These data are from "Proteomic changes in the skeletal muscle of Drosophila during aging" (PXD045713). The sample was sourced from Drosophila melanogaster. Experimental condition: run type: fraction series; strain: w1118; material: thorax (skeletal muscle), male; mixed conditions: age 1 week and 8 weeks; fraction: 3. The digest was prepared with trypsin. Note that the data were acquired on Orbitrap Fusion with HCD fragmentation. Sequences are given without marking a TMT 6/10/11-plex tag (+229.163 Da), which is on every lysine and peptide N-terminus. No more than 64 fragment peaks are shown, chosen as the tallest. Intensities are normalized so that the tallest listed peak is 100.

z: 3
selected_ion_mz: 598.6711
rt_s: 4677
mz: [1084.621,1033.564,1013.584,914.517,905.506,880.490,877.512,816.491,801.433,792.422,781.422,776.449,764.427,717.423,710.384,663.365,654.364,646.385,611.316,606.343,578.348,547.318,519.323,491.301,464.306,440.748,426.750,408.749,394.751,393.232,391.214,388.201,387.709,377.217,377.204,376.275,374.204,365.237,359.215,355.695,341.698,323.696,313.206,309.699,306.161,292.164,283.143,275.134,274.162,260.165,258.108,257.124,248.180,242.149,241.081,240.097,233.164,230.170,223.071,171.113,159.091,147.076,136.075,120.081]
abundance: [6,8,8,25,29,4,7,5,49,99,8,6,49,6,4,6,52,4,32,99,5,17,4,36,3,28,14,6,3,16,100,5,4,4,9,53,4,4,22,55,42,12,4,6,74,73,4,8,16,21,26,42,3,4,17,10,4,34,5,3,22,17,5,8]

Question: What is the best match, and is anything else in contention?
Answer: M[+15.9949]PHVAVLFYDK
How sure: 0.99

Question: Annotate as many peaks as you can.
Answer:
mz,ion
120.081,imm F
136.075,imm Y
171.113,int. VA
230.170,cleaved tag
306.161,b3 2+
355.695,b4 2+
376.275,y1
377.204,b1
391.214,b5 2+
440.748,b6 2+
491.301,y2
547.318,b3-CH4SO
611.316,b3
646.385,b4-CH4SO
654.364,y3
710.384,b4
717.423,b5-CH4SO
781.422,b5
801.433,y4
816.491,b6-CH4SO
880.490,b6
914.517,y5
1013.584,y6
1084.621,y7

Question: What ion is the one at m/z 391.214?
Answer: The ion b5 2+ gives the peak at m/z 391.214; it corresponds to the first 5 residues (MPHVA), charge 2+.

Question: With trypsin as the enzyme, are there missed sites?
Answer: Count: 0.

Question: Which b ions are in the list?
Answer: b1, b3, b4, b5 and b6.

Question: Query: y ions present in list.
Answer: y1, y2, y3, y4, y5, y6 and y7.